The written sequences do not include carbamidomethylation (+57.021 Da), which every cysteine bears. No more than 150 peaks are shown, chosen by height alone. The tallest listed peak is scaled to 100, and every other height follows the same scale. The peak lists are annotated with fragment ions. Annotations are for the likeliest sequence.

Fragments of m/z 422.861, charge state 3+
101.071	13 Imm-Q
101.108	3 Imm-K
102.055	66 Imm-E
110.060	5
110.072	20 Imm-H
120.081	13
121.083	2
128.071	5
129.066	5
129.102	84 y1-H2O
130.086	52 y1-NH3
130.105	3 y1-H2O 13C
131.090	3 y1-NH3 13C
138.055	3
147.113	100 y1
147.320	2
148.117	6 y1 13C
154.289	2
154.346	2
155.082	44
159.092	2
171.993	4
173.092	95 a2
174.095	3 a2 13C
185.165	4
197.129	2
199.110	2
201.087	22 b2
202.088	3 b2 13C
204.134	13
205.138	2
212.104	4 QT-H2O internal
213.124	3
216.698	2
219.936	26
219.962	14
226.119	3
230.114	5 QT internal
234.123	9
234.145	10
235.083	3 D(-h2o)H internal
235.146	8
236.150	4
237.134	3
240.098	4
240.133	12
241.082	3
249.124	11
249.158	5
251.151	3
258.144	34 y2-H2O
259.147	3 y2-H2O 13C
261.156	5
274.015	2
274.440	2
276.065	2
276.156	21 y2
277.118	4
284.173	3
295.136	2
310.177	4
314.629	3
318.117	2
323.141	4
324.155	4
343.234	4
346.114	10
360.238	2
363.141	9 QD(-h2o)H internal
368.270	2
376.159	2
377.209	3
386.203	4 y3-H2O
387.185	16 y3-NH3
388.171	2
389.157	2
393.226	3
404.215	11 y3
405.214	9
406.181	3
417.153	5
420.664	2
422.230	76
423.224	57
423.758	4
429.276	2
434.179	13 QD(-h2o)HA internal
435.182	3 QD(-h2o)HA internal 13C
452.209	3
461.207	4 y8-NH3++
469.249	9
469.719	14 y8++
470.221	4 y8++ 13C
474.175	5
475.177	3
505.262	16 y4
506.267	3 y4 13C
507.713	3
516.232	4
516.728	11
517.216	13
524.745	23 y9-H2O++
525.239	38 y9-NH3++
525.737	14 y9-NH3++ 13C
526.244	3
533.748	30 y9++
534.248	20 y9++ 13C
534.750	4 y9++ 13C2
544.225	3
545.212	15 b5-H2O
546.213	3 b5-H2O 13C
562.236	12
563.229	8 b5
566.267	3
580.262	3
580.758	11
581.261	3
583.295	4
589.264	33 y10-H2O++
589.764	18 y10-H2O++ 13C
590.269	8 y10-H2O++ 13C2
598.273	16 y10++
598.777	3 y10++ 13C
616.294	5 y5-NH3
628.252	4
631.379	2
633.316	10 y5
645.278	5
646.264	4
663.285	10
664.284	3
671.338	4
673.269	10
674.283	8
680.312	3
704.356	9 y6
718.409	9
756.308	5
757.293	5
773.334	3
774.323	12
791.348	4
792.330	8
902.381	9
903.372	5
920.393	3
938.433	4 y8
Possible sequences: {"AEQD(-h2o)HAQTQEK": "very likely"}
Calculated monoisotopic mass: 1265.5636 Da
Explained intensity: 57%
Bonds covered: 9 of 10
Residues whose order the peaks leave open: D4-H5

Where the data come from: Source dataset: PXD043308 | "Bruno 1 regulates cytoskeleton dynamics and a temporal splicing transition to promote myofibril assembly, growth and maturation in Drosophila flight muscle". The sample originates from Drosophila melanogaster. Experimental condition: material: flight muscle. The proteins had been digested by trypsin. Spectra were recorded on Q Exactive HF using HCD fragmentation.